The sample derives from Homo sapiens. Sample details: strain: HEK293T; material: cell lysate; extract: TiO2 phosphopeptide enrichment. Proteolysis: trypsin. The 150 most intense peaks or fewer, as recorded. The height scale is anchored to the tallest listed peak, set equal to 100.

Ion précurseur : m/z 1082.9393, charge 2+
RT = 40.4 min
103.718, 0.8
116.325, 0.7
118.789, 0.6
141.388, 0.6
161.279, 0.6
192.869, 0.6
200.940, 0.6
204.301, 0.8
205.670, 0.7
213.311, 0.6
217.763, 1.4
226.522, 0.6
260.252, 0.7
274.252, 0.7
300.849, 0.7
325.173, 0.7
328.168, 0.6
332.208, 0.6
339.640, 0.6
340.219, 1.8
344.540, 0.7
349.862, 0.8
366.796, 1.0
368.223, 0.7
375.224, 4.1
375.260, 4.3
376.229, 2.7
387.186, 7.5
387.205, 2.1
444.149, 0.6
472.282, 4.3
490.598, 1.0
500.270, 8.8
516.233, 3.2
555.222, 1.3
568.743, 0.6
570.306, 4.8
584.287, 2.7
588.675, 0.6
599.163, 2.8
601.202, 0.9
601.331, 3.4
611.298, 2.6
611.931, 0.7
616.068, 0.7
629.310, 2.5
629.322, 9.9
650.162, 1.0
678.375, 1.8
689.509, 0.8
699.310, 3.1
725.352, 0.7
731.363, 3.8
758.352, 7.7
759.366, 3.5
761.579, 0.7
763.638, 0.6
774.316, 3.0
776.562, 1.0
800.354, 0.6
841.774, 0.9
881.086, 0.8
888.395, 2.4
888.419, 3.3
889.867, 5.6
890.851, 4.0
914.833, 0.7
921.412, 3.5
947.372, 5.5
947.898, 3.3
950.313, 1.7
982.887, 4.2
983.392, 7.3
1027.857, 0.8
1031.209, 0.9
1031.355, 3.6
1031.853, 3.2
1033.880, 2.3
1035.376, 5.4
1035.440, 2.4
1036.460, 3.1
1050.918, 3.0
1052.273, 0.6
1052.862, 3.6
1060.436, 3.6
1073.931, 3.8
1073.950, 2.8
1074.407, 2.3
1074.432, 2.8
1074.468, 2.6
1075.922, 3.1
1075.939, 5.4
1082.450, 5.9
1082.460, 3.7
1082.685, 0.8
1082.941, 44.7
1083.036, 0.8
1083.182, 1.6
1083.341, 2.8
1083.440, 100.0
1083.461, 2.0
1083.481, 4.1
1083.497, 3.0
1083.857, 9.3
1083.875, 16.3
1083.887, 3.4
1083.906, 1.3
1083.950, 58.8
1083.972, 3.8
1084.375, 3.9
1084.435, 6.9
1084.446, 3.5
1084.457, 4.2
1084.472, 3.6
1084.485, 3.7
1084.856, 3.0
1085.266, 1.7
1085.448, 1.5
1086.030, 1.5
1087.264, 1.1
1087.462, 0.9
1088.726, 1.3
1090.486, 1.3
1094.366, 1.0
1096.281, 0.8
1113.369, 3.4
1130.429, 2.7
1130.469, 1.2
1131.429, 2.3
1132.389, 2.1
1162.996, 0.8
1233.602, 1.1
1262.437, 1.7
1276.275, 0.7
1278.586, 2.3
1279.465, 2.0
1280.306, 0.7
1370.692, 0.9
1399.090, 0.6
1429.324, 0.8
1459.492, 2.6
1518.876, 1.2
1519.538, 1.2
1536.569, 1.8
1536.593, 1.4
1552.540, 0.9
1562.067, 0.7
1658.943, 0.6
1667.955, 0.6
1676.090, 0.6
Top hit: SLADIEEEY[+79.9663]NY[+79.9663]GFVVEK (99%)
Modifications: phosphorylation on Y9 and phosphorylation on Y11
Chemical formula: C91H135N19O38P2
Calculated mass: 2163.8691 Da
Error: -2.3 ppm
Protein match: Multivesicular body subunit 12A (MVB12A, Q96EY5)
Residues: 246-262
Taxon: Homo sapiens
Observed mass: 2163.864 Da
Order not fixed by the main ion series: S1-L2, E8-Y9, G12-V14, V15-K17
Annotation: 1082.941: prec++; 500.270: b5; 758.352: b7; 387.186: b4; 983.392: y15++ isotope; 889.867: y13++; 947.372: y14++; 982.887: y15++; 375.224: y3; 1073.931: prec-H2O++; 921.412: y7; 1074.432: prec-H2O++ isotope; 1130.429: b9; 611.298: b6-H2O; 629.310: b6; 1035.440: y8; 1131.429: b9 isotope; 678.375: y6; 1536.569: y11; 1519.538: y11-NH3